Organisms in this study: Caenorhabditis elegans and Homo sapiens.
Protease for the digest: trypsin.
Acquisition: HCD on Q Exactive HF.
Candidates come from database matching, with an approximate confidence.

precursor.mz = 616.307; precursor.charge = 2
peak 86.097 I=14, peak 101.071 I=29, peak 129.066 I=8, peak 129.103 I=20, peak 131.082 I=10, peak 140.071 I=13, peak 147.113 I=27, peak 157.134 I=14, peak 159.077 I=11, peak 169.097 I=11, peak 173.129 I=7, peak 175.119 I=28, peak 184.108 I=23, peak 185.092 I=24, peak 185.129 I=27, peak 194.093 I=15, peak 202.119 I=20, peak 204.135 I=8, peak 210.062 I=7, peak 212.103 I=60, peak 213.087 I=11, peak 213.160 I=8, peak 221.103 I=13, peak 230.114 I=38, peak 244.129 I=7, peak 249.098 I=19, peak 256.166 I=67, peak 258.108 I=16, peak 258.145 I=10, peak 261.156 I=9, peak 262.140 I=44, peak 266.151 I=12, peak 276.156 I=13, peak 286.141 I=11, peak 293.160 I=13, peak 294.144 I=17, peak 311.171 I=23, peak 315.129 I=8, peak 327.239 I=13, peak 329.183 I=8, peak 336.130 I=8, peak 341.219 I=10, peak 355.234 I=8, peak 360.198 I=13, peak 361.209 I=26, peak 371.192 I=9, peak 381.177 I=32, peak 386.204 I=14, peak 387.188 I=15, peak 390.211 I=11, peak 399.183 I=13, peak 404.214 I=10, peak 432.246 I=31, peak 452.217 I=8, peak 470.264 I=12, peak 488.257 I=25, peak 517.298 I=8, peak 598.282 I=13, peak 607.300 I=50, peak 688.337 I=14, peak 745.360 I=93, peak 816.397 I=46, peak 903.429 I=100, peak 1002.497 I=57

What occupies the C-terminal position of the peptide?
That is arginine (R).

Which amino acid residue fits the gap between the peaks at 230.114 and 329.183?
The spacing of 99.069 matches valine (V), whose residue mass is 99.068.

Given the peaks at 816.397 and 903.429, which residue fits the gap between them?
Taking the difference yields 87.032, in agreement with serine (S), residue mass 87.032.

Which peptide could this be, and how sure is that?
QTVSAGAEQGQR (confident)

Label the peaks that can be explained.
a1+: 101.071
internal-AG: 129.066
internal-SA-CO: 131.082
internal-SA: 159.077
y1+: 175.119
a2+: 202.119
b2-H2O+: 212.103
b2-NH3+: 213.087
b2+: 230.114
internal-EQ: 258.108
internal-VSA: 258.145
b3-H2O+: 311.171
internal-EQG: 315.129
b3+: 329.183
y3+: 360.198
y9++: 452.217
y4+: 488.257
b7-NH3+: 598.282
precursor-H2O++: 607.300
y6+: 688.337
y7+: 745.360
y8+: 816.397
y9+: 903.429
y10+: 1002.497